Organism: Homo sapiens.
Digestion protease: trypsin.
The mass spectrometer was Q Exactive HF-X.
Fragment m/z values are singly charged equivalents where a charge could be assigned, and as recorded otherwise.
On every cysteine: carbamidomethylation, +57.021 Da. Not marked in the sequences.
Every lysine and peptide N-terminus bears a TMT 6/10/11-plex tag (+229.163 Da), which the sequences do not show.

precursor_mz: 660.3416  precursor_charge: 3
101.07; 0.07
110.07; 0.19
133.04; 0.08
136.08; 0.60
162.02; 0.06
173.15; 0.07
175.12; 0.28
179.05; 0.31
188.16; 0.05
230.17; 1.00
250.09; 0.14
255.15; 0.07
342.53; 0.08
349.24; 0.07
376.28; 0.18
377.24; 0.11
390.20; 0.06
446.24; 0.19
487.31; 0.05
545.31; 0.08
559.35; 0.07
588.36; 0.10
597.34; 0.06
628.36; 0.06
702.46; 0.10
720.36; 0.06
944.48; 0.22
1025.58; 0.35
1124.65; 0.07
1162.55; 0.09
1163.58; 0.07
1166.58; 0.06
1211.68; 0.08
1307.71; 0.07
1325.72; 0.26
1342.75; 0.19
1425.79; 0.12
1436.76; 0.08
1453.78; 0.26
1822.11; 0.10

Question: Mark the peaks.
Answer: 101.07: Imm-Q; 110.07: Imm-H; 133.04: Imm-C(cam); 136.08: Imm-Y; 179.05: y1; 230.17: intact tag; 250.09: y2; 597.34: b7-H2O 2+; 702.46: b2; 1025.58: b5; 1124.65: b6; 1211.68: b7; 1307.71: b8-H2O; 1325.72: b8; 1425.79: a9; 1436.76: b9-NH3; 1453.78: b9

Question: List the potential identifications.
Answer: KDHADVSNQLYAC
Certainty: 99%
Not ruled out: none

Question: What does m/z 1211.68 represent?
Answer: The identity of the m/z 1211.68 peak is b7: the first 7 residues (KDHADVS), charge 1+.

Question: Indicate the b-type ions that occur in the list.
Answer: b2, b5, b6, b7, b8 and b9.